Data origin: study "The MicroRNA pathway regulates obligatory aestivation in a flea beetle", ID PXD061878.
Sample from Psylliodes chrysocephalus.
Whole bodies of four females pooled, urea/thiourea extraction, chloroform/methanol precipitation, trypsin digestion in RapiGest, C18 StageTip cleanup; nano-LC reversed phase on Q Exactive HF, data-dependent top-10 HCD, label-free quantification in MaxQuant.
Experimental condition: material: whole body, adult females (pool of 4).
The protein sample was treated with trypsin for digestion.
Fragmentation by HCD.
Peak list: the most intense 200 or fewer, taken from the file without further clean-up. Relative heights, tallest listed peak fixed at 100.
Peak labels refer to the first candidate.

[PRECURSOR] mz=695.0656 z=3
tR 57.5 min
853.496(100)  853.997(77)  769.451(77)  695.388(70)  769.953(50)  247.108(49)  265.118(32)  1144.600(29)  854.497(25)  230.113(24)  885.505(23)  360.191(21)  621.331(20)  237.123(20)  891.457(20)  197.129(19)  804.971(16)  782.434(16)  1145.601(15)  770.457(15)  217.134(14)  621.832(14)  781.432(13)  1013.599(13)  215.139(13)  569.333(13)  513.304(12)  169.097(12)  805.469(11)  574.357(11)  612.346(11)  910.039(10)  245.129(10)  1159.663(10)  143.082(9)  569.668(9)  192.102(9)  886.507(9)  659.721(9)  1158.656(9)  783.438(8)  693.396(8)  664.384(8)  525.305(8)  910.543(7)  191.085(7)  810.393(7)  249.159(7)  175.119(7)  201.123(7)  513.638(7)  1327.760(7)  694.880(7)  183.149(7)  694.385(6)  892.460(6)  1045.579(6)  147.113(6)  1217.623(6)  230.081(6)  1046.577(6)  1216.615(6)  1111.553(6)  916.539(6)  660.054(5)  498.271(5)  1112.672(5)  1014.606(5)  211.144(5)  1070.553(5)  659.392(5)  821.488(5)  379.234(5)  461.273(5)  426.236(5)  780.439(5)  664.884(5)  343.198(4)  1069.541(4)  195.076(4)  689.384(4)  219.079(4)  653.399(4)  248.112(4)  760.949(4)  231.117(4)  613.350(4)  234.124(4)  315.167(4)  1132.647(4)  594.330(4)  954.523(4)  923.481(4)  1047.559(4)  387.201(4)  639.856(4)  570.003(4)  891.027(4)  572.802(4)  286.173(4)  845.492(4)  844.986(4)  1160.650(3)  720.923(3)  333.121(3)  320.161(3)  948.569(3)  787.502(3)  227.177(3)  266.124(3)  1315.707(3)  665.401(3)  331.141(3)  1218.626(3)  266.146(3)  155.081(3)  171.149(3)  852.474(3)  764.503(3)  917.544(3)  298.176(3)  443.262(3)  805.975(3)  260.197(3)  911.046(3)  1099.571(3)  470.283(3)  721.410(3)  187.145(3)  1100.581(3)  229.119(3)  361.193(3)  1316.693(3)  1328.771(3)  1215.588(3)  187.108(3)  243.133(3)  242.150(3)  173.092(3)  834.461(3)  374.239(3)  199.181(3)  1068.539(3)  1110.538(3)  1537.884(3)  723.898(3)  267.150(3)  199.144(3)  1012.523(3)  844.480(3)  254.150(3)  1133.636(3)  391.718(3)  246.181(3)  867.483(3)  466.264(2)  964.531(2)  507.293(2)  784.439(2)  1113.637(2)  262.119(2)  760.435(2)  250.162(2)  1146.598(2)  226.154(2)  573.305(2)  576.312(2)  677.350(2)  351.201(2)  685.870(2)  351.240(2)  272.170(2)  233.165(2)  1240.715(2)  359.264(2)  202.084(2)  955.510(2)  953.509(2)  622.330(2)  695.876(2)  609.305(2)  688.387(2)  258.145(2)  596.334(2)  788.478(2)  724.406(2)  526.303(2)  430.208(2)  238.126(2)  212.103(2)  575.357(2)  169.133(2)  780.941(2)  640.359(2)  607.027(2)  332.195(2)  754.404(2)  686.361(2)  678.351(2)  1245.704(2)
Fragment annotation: y1+ = 147.113 | y2+ = 260.197 | y3+ = 374.239 | y4+ = 461.273 | y5+ = 574.357 | y6+ = 689.384 | y8+ = 885.505 | y9+ = 1013.599 | y10+ = 1112.672 | y12+ = 1327.760 | y12++ = 664.384 | y13++ = 720.923 | y14+ = 1537.884 | y14++ = 769.451 | y15++ = 804.971 | y16++ = 853.496 | y16+++ = 569.333 | y17++ = 910.039 | y17+++ = 607.027 | b2+ = 265.118 | y4-H2O+ = 443.262 | y16-NH3++ = 844.986 | b2-H2O+ = 247.108 | b3-H2O+ = 360.191 | b9-H2O+ = 953.509 | b12-NH3++ = 639.856 | a2+ = 237.123 | int(PA) = 169.097 | int(PV-CO) = 169.133 | int(IP-CO) = 183.149 | int(TI-CO) = 187.145 | int(PV) = 197.129 | int(LS) = 201.123 | int(SN) = 202.084 | int(IP) = 211.144 | int(TI) = 215.139 | int(KP) = 226.154 | int(DI) = 229.119 | int(PLS) = 298.176 | int(SQV) = 315.167 | int(IPAP) = 379.234 | int(PLSQ) = 426.236 | int(PAPLS) = 466.264 | int(PLSQV) = 525.305 | int(PLSQVK) = 653.399 | a2+ M+1 = 238.126 | b2-H2O+ M+1 = 248.112 | b2+ M+1 = 266.124 | b3-H2O+ M+1 = 361.193 | int(PLSQV) M+1 = 526.303 | y16+++ M+1 = 569.668 | y16+++ M+2 = 570.003 | y5+ M+1 = 575.357 | b12-NH3++ M+1 = 640.359 | y12++ M+1 = 664.884 | y14++ M+1 = 769.953 | y14++ M+2 = 770.457 | y15++ M+1 = 805.469 | y15++ M+2 = 805.975 | y16-NH3++ M+1 = 845.492 | y16++ M+1 = 853.997 | y16++ M+2 = 854.497 | y8+ M+1 = 886.507 | y17++ M+1 = 910.543 | y17++ M+2 = 911.046 | y9+ M+1 = 1014.606 | y12+ M+1 = 1328.771
Top hit: YTIPAPLSQVKPVDISNIK, probability 0.99
Modified residues: none
Calculated mass: 2082.1725 Da
Share of listed intensity explained: 53%
Bond coverage: 15 of 18
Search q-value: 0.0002
From protein: transketolase (PSYICH_LOCUS14143, A0A9P0DD90)
Neutral mass: 2082.175 Da